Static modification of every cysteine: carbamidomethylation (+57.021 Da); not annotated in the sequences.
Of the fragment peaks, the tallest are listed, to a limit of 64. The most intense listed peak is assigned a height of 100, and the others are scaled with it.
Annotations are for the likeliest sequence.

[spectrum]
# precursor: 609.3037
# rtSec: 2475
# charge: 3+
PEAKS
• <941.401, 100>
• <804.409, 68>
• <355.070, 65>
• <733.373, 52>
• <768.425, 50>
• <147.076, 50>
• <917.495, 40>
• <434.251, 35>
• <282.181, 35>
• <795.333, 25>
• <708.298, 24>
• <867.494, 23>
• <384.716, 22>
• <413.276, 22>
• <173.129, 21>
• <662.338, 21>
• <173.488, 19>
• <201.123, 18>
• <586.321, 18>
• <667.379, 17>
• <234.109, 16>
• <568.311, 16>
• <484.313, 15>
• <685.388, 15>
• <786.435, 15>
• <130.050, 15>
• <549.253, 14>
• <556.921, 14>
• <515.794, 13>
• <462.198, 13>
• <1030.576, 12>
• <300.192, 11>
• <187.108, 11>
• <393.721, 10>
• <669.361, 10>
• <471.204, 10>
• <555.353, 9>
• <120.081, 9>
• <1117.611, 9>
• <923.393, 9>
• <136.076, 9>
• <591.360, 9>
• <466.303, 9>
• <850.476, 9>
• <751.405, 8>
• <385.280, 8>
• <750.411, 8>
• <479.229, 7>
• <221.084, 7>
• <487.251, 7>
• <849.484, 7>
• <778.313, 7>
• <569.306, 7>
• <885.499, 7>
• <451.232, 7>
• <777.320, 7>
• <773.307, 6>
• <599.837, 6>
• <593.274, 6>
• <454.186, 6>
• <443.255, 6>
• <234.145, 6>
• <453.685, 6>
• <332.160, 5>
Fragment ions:
147.076	y1
234.109	y2
773.307	y6
941.401	y8
201.123	b2
487.251	b5
586.321	b6
685.388	b7
786.435	b8
885.499	b9
130.050	y1-NH3
923.393	y8-H2O
568.311	b6-H2O
667.379	b7-H2O
768.425	b8-H2O
867.494	b9-H2O
173.129	a2
282.181	internal-VVT-H2O
300.192	internal-VVT
332.160	internal-PAY
479.229	internal-PAYF
593.274	internal-PAYFN
708.298	internal-PAYFND
120.081	imm. F
136.076	imm. Y
Peptide call: TVTNAVVTVPAYFNDSQ - 0.99
Elemental formula: C81H124N20O28; Calculated mass: 1824.8894 Da; Precursor error: -0.1 ppm; Protein match: Heat shock cognate 71 kDa protein (HSPA8, P11142); Residues: 138-154; Precursor neutral mass: 1824.889 Da

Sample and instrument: Derived from Homo sapiens. Conditions of this sample: strain: SH-SY5Y; material: conditioned culture medium (secretome); genotype: wild type; medium: serum-free RPMI. Digestion: trypsin. Peptides were fragmented with HCD and the spectra were recorded on Orbitrap Fusion.